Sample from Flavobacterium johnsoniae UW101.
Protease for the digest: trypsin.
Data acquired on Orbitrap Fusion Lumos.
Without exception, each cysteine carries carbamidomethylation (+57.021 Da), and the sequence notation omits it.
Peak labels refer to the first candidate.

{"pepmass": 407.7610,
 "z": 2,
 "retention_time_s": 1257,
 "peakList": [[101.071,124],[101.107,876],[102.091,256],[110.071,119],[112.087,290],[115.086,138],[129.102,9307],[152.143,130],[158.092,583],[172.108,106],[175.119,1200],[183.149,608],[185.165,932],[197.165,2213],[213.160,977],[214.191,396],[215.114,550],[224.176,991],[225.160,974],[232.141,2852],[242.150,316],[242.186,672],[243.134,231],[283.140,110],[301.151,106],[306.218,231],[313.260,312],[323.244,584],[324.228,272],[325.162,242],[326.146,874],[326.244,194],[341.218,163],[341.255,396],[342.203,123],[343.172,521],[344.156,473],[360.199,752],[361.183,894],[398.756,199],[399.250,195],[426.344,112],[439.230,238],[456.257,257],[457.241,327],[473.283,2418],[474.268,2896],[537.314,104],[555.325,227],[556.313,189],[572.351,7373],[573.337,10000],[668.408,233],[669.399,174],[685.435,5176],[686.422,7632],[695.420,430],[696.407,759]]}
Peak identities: 175.119 is y1; 232.141 is y2; 361.183 is y3; 474.268 is y4; 573.337 is y5; 686.422 is y6; 242.186 is b2; 341.255 is b3; 158.092 is y1-NH3; 215.114 is y2-NH3; 343.172 is y3-H2O; 344.156 is y3-NH3; 456.257 is y4-H2O; 457.241 is y4-NH3; 556.313 is y5-NH3; 669.399 is y6-NH3; 224.176 is b2-H2O; 225.160 is b2-NH3; 323.244 is b3-H2O; 324.228 is b3-NH3; 101.107 is a1; 214.191 is a2; 313.260 is a3; 398.756 is parent-H2O 2+; 399.250 is parent-NH3 2+; 185.165 is internal LV-CO; 213.160 is internal LV; 243.134 is internal IQ[Deamidated]; 326.244 is internal LVI; 342.203 is internal VIQ[Deamidated]; 112.087 is imm R-NH3
Potential peptides:
* KLVIQ[Deamidated]GR - 0.99
Elemental formula: C36H67N11O10; Calculated monoisotopic mass: 813.5072 Da; Error: +0.3 ppm; Explained intensity: 53%; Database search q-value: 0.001; Residues whose order the peaks leave open: none